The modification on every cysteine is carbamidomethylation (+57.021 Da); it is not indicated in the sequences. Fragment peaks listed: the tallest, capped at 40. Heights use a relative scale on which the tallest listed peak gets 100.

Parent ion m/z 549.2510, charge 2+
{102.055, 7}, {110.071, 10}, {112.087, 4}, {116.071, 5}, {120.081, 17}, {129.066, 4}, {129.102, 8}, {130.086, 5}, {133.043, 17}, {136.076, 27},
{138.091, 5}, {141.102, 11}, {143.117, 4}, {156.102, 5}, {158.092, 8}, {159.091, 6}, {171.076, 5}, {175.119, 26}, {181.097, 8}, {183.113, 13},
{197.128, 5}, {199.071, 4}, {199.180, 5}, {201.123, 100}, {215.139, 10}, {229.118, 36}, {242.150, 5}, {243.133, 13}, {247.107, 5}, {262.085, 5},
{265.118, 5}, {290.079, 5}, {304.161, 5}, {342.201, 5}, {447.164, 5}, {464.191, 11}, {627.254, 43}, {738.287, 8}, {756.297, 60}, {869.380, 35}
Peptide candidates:
#1 DLIEYCER | 99%
Elemental formula: C46H72N12O17S | Theoretical neutral mass: 1096.4859 Da | Precursor mass error: +1.4 ppm | Intensity explained: 76% | Protein match: Guanine nucleotide-binding protein subunit gamma (bma-gpc-1, A0A0J9XVA6) | Protein positions: 28-35 | Protein's organism: Brugia malayi | Measured neutral mass: 1096.487 Da
Explained peaks: 102.055 -> immonium E, 112.087 -> immonium R-NH3, 133.043 -> immonium C(cam), 136.076 -> immonium Y, 158.092 -> y1-NH3, 175.119 -> y1, 201.123 -> a2, 215.139 -> internal IE-CO, 229.118 -> b2, 243.133 -> internal IE, 262.085 -> internal CE-CO, 290.079 -> internal CE, 304.161 -> y2, 342.201 -> b3, 447.164 -> y3-NH3, 464.191 -> y3, 627.254 -> y4, 738.287 -> y5-H2O, 756.297 -> y5, 869.380 -> y6

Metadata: Sample source (organism): Brugia malayi. The study maps N-linked glycosylation sites across the proteome of the filarial parasite Brugia malayi at three host stages: adult female worms, adult male worms and microfilariae. Tryptic peptides were deglycosylated with PNGase F in 18O water, either without enrichment (total) or after Fbs1-GYR enrichment of N-glycopeptides. Each stage sample was a pooled lysate analysed in technical triplicate. Sample conditions: material: microfilariae; time: microfilariae; treatment: PNGase F deglycosylation in 18O water; extract: total tryptic peptides (no enrichment). Enzymatic digestion was performed using trypsin. Which instrument and fragmentation? Q Exactive and HCD.